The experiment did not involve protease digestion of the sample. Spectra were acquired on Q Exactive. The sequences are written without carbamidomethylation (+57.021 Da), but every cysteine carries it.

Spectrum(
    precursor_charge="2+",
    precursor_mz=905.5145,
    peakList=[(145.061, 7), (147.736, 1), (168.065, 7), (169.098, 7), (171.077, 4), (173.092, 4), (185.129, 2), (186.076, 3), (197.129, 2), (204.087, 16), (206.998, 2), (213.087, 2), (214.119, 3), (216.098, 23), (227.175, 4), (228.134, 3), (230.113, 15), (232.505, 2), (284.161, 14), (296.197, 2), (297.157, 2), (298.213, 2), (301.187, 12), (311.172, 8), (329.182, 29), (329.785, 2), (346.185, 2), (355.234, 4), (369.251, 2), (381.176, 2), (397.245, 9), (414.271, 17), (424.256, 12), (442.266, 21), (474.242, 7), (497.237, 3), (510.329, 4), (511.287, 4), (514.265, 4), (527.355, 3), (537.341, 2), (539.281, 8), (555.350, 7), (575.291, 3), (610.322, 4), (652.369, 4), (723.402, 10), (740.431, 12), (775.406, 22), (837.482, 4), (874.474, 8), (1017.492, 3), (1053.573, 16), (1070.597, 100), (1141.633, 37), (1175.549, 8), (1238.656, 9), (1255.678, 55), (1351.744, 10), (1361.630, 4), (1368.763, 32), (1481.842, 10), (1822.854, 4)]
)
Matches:
- SGALLLNAPVVSITQGRN, 99%
Precursor mass error: +2.0 ppm; Explained intensity: 81%; Cleavages seen: 13 of 17; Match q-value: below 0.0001; Protein match: L-amino-acid oxidase (Il4i1, O09046); Residues: 277-294; Organism: Mus musculus; Observed mass: 1809.014 Da
Marked peaks:
y3	346.185
y4	474.242
y5	575.291
y7	775.406
y8	874.474
y10	1070.597
y11	1141.633
y12	1255.678
y13	1368.763
y14	1481.842
b2	145.061
b3	216.098
b4	329.182
b5	442.266
b6	555.350
b8	740.431
b9	837.482
y10-NH3	1053.573
y12-NH3	1238.656
y13-NH3	1351.744
b4-H2O	311.172
b5-H2O	424.256
b6-H2O	537.341
b7-NH3	652.369
b8-NH3	723.402
a4	301.187
a5	414.271
a6	527.355
internal AP	169.098
internal AL	185.129
internal PV	197.129
internal LL	227.175
internal LN	228.134
internal TQ	230.113
internal PVV	296.197
internal ALL	298.213
internal GALL	355.234